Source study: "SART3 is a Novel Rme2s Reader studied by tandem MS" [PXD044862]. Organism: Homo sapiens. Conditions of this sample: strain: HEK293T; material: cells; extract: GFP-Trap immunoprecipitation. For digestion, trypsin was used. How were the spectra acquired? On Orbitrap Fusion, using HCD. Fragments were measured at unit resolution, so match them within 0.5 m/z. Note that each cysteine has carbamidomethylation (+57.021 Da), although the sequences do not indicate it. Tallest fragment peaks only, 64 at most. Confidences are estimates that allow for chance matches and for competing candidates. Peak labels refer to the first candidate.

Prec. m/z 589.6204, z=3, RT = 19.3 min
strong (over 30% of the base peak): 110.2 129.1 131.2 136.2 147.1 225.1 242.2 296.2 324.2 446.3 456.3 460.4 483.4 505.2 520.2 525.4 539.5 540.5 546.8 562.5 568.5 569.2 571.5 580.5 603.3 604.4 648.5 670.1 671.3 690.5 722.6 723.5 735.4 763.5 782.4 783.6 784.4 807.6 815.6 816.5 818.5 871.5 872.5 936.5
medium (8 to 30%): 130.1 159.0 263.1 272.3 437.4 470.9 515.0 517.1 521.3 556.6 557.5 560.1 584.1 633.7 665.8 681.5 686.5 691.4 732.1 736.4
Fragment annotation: 147.1 = y1, 520.2 = y4, 648.5 = y5, 735.4 = y6, 665.8 = y12 2+, 722.6 = y13 2+, 815.6 = y14 2+, 324.2 = b2, 437.4 = b3, 782.4 = b7, 460.4 = b8 2+, 517.1 = b9 2+, 560.1 = b10 2+, 129.1 = y1-H2O, 296.2 = a2, 110.2 = imm. H, 159.0 = imm. W, 736.4 = y6 isotope
Assignment: HWIGCGAHLSKPM[Oxidation]EK
Estimated probability: 99%
Calculated mass: 1765.8392 Da | Precursor error: +0.1 ppm | Explained intensity: 34% | Backbone bonds with an ion: 9 of 14 | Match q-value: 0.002 | From protein: Small ribosomal subunit protein bS16m (MRPS16, Q9Y3D3) | Stretches of unproven order: G4-A7, P12-E14